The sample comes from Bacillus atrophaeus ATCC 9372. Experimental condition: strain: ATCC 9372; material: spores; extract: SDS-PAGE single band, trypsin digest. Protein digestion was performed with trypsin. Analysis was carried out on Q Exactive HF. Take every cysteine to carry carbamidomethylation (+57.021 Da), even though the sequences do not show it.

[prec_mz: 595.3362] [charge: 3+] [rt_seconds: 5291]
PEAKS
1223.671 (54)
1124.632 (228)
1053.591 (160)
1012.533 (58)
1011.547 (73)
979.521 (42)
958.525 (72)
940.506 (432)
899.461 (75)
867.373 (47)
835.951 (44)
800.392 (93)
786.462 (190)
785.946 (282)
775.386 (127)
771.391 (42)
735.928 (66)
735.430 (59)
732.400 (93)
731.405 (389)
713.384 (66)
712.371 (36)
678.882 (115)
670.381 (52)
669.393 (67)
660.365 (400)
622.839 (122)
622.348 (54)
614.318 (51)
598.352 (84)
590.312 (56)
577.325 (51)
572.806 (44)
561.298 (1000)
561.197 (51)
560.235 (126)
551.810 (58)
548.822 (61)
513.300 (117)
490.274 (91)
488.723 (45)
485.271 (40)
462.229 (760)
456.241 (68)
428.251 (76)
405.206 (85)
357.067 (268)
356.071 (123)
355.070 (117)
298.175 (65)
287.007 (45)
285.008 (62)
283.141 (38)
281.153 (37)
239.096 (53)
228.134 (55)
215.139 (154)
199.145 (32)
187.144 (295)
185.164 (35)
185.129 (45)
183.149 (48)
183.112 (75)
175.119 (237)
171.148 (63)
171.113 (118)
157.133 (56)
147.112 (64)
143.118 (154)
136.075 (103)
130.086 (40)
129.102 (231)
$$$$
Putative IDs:
1. LGEGVKELGGLAVVGTER [99%]
PTMs: none
Formula: C77H134N22O26
Bond coverage: 12 of 17
Protein's organism: Bacillus atrophaeus
Matched peaks:
ion	m/z
a2	143.12
internal-LA-28	157.13
b2	171.11
internal-VV-28	171.15
y1	175.12
internal-LA	185.13
internal-VV	199.15
internal-LGG	228.13
y5^2+	281.15
y3	405.21
a5	428.25
b5	456.24
y4	462.23
y5	561.30
y6	660.37
b7	713.38
y7	731.41
b16-17^2+	732.40
y17^2+	835.95
b10	940.51
y10	958.53
b11	1053.59
b12	1124.63